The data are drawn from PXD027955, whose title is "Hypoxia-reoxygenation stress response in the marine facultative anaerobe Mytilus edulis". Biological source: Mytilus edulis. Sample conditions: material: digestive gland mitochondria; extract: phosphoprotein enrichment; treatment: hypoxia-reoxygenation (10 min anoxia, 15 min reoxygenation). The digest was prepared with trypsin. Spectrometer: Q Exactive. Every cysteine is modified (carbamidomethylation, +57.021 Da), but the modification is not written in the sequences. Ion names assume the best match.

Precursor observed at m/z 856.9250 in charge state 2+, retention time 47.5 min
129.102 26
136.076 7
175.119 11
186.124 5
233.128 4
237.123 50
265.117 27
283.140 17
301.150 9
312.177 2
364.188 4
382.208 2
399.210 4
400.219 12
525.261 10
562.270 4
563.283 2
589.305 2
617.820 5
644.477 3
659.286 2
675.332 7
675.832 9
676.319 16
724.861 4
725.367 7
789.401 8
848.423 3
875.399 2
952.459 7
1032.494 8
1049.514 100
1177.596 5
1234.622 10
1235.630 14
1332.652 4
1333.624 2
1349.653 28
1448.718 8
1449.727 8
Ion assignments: 136.076 = immonium Y, 175.119 = y1, 186.124 = GK internal, 237.123 = a2, 265.117 = b2, 301.150 = N(deam)GK internal, 312.177 = y2, 364.188 = b3, 399.210 = y3, 400.219 = VN(deam)GK internal, 525.261 = y8^2, 562.270 = y4, 589.305 = y9^2, 617.820 = y10^2, 659.286 = y5-NH3, 675.332 = y11^2, 675.832 = y11^2 M+1, 676.319 = y5, 724.861 = y12^2, 789.401 = y6, 952.459 = y7, 1032.494 = y8-NH3, 1049.514 = y8, 1177.596 = y9, 1234.622 = y10, 1235.630 = y10 M+1, 1332.652 = y11-NH3, 1349.653 = y11, 1448.718 = y12, 1449.727 = y12 M+1
Peptide matches:
- TYVN(deam)GKPYINYSHR 0.99
Calculated mass: 1711.8318 Da | Mass error: +2.1 ppm | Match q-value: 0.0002 | Protein: Galectin domain-containing protein (MEDL_66897, A0A8S3VNS3) | Position in protein: 140-153 | Protein's organism: Mytilus edulis | Observed mass: 1711.835 Da